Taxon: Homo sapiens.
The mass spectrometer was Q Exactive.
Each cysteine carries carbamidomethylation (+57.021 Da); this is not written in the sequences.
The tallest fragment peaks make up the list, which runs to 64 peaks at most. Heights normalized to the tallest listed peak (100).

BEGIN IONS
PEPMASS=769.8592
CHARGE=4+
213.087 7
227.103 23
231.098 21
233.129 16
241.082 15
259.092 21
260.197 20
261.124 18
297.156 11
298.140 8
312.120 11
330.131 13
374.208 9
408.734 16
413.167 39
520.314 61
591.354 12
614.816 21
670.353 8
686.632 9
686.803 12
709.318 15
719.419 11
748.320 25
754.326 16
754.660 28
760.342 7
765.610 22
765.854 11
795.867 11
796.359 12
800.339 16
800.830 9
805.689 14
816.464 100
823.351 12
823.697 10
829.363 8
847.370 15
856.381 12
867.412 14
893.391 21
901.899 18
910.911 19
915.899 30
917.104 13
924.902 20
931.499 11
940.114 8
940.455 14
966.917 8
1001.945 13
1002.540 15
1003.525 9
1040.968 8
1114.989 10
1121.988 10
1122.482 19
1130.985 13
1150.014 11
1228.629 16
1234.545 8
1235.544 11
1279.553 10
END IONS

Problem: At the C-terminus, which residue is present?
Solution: K, that is, lysine.

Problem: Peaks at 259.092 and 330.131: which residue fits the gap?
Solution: Here the gap is 71.039, a match for alanine (A) with its residue mass of 71.037.

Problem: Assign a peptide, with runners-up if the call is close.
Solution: {"EEAFGKYCRPESQEHPEADPGAAPYLK": "very strong"}

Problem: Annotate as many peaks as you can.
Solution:
213.087	DP internal
227.103	PE internal
231.098	a2
233.129	PY-CO internal
241.082	b2-H2O
259.092	b2
260.197	y2
261.124	PY internal
297.156	PGAA internal
298.140	PEA internal
312.120	b3-H2O
330.131	b3
374.208	PYL internal
408.734	y8++
413.167	PEAD internal
520.314	y4
591.354	y5
614.816	y12++
719.419	y7
754.326	b19+++
754.660	b19+++ M+1
765.610	precursor-NH3++++
765.854	precursor-NH3++++ M+1
805.689	b21+++
816.464	y8
829.363	b22+++
847.370	b14-H2O++
856.381	b14++
867.412	y23+++
915.899	b15-H2O++
924.902	b15++
931.499	y9
940.114	y25+++
940.455	y25+++ M+1
1002.540	y10
1121.988	b19-H2O++
1122.482	b19-NH3++
1130.985	b19++
1228.629	y12
1234.545	b22-H2O++

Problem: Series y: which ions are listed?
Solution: y2, y4, y5, y7, y8, y9, y10, y12, y23 and y25.